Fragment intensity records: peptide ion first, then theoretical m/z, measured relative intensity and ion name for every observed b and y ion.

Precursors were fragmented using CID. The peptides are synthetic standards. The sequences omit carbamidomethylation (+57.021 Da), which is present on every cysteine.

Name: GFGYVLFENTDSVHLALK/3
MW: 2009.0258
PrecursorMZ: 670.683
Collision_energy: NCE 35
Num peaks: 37
205.097 4 b2
260.197 1 y2
262.119 6 b3
291.192 1 y5^2+
331.234 1 y3
384.242 1 y7^2+
425.182 13 b4
441.756 3 y8^2+
444.318 1 y4
492.280 2 y9^2+
524.250 22 b5
549.301 7 y10^2+
581.377 4 y5
613.822 16 y11^2+
637.334 14 b6
680.445 1 y6
687.357 45 y12^2+
743.899 96 y13^2+
767.477 4 y7
783.865 1 b14^2+
784.403 7 b7
793.433 100 y14^2+
840.407 1 b15^2+
875.925 8 b16^2+
882.504 3 y8
913.445 2 b8
932.467 1 b17^2+
977.009 1 y17^2+
983.552 1 y9
1027.488 1 b9
1097.595 1 y10
1128.536 1 b10
1226.638 1 y11
1243.563 1 b11
1373.706 1 y12
1429.663 1 b13
1486.790 1 y13

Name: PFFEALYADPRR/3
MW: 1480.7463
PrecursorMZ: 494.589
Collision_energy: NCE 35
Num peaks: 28
166.114 1 y2^2+
175.119 5 y1
214.640 49 y3^2+
245.128 13 b2
272.154 1 y4^2+
307.672 1 y5^2+
331.220 1 y2
389.204 3 y6^2+
392.197 4 b3
428.273 18 y3
445.746 4 y7^2+
481.264 16 y8^2+
521.239 3 b4
543.300 1 y4
545.786 20 y9^2+
592.277 2 b5
614.337 1 y5
619.320 100 y10^2+
654.325 1 b11^2+
692.854 62 y11^2+
705.361 4 b6
777.400 1 y6
868.424 2 b7
890.484 1 y7
939.461 1 b8
961.521 1 y8
1054.488 14 b9
1151.541 1 b10

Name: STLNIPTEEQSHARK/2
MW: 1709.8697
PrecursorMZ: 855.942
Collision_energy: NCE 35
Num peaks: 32
302.171 1 b3
303.214 1 y2
374.251 1 y3
416.214 8 b4
428.225 1 y7^2+
492.746 1 y8^2+
511.310 4 y4
529.298 10 b5
543.270 1 y9^2+
591.797 13 y10^2+
598.342 5 y5
626.351 1 b6
648.339 5 y11^2+
669.320 1 b12^2+
705.360 6 y12^2+
726.401 6 y6
727.398 6 b7
761.902 8 y13^2+
782.889 9 b14^2+
812.426 3 y14^2+
984.486 2 y8
985.484 2 b9
1085.533 3 y9
1113.542 1 b10
1182.586 100 y10
1200.574 1 b11
1295.670 3 y11
1337.633 2 b12
1408.670 1 b13
1409.713 2 y12
1522.797 1 y13
1564.771 1 b14

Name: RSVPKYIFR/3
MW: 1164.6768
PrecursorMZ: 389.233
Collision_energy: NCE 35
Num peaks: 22
172.108 1 b3^2+
175.119 14 y1
218.139 1 y3^2+
220.634 2 b4^2+
244.140 5 b2
284.682 8 b5^2+
299.671 36 y4^2+
322.187 61 y2
343.209 100 b3
363.719 3 y5^2+
366.214 29 b6^2+
412.245 13 y6^2+
422.756 8 b7^2+
435.271 81 y3
440.262 13 b4
505.295 4 y8^2+
568.357 57 b5
598.335 97 y4
726.430 4 y5
731.420 1 b6
823.482 1 y6
922.551 1 y7